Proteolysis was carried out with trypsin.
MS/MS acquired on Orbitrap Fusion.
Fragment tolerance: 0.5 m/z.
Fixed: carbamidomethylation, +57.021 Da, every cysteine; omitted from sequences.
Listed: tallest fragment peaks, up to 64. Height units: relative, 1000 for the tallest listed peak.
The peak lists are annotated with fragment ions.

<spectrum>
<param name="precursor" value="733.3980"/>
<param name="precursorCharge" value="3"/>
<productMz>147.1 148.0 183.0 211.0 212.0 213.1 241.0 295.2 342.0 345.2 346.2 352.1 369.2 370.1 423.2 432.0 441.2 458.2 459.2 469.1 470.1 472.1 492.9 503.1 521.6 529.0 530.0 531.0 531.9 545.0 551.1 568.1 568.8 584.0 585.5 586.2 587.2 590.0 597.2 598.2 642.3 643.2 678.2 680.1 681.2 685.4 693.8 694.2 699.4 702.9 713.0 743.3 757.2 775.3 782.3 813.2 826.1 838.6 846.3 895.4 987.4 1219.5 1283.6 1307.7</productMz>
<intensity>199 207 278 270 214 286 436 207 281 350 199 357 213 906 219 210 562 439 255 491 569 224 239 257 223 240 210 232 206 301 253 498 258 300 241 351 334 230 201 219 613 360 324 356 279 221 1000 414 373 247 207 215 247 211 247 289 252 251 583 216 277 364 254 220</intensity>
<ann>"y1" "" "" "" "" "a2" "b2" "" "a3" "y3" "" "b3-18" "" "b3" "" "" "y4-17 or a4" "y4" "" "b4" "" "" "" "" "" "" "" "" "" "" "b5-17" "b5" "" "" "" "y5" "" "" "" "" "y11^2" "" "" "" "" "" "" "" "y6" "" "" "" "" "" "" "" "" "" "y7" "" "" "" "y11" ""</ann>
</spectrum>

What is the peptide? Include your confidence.
[Gln->pyro-Glu]-QEEVVLFSPNLLM[Oxidation]LQLPTK - 0.99

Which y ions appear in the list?
y1, y3, y4, y5, y6, y7 and y11.

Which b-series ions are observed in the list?
b2, b3, b4 and b5.